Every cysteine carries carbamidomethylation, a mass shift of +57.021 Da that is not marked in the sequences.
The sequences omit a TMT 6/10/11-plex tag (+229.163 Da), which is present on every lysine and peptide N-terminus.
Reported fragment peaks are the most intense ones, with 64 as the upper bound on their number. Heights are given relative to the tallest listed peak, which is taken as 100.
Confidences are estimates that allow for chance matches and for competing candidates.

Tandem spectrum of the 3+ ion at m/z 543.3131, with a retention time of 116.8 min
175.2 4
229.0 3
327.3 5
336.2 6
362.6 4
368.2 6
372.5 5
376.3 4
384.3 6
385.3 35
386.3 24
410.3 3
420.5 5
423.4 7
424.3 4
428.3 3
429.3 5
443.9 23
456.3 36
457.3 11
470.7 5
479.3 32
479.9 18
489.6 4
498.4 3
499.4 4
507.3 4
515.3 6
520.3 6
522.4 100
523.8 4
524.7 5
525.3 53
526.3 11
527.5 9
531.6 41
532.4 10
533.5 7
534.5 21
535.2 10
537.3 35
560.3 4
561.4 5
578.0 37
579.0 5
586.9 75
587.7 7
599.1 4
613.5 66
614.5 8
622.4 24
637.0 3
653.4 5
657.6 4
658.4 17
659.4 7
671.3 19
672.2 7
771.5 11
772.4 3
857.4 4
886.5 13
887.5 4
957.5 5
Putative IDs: {"DISLLDAQSAPLR": "very high"}
Modified residues: only the fixed ones; Backbone bonds with an ion: 7 of 12; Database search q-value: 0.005; Neutral mass: 1626.917 Da; Order taken from the database: D1-L4, Q8-S9, P11-L12
What each peak is: 175.2 (y1), 336.2 (y6²⁺), 368.2 (y3-NH3), 385.3 (y3), 429.3 (y8²⁺), 443.9 (b6²⁺), 456.3 (y4), 457.3 (y4 isotope), 479.3 (b7²⁺), 525.3 (y5-H2O), 534.5 (b8-H2O²⁺), 537.3 (prec-H2O³⁺), 578.0 (b9-H2O²⁺), 586.9 (b9²⁺), 613.5 (b10-H2O²⁺), 622.4 (b10²⁺), 658.4 (b4), 659.4 (b4 isotope), 671.3 (y6), 672.2 (y6 isotope), 771.5 (b5), 772.4 (b5 isotope), 857.4 (y8), 886.5 (b6), 887.5 (b6 isotope), 957.5 (b7)

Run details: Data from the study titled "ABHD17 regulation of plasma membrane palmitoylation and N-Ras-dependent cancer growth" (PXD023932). Species: Homo sapiens. The sample: strain: OCI-AML3; material: cells. The proteins were cleaved with trypsin. The fragments were produced by CID. MS2 resolution: low (0.5 m/z tolerance).